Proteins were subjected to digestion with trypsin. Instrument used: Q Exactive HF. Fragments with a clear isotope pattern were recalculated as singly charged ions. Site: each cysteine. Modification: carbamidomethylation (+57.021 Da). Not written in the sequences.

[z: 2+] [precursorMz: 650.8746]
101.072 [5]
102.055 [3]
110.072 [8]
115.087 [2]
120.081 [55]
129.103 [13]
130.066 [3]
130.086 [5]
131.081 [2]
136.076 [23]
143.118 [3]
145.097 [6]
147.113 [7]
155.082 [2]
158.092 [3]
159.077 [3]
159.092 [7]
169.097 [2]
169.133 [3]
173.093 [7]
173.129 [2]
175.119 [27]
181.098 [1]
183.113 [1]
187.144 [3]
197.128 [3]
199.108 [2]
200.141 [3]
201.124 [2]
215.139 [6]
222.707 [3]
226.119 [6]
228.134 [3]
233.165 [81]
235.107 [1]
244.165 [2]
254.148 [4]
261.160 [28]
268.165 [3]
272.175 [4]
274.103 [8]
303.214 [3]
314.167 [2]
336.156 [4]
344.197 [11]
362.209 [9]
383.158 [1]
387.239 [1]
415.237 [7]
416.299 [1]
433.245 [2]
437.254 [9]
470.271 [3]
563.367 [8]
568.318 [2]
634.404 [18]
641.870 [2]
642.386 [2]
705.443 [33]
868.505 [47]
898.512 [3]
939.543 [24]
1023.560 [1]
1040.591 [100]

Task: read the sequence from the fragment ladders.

In neutral form, the 2+ precursor at m/z 650.8746 has a mass of 1299.735 Da.

With water plus a proton (19.018) as the starting point, the y ladder from the C-terminus reads:
y1 175.119: +156.101 = R
y2 303.214: +128.095 = K
y3 416.299: +113.085 = L/I
y4 563.367: +147.068 = F
y5 634.404: +71.037 = A
y6 705.443: +71.039 = A
y7 868.505: +163.062 = Y
y8 939.543: +71.038 = A
y9 1040.591: +101.048 = T
Last y ion to whole peptide (MH+): 260.15 = possibly F + L/I (order not shown)

b series, N-terminal end first, starting from the mass of a proton (1.007):
b2 261.160: +260.153 = possibly F + L/I (order not shown)
b3 362.209: +101.049 = T
b4 433.245: +71.036 = A

Combined: <gap 260.153>TAYAAFLKR. These steps give only the mass of each gap. I and L are not distinguished.

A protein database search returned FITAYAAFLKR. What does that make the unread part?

Gap 260.153 -> FI (260.152)
Calculated mass 1299.734 Da; observed 1299.735 Da.

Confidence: 0.99
Assigned peaks: imm. F = 120.081; imm. Y = 136.076; internal TA-CO = 145.097; internal TA-H2O = 155.082; y1-NH3 = 158.092; internal TA = 173.093; y1 = 175.119; internal IT-CO = 187.144; internal IT-H2O = 197.128; internal IT = 215.139; a2 = 233.165; internal AY = 235.107; b2 = 261.160; y2 = 303.214; internal TAY = 336.156; b3-H2O = 344.197; b3 = 362.209; b4-H2O = 415.237; y3 = 416.299; b4 = 433.245; y8^2 = 470.271; y4 = 563.367; y5 = 634.404; precursor-H2O^2 = 641.870; y6 = 705.443; y7 = 868.505; y8 = 939.543; y9-NH3 = 1023.560; y9 = 1040.591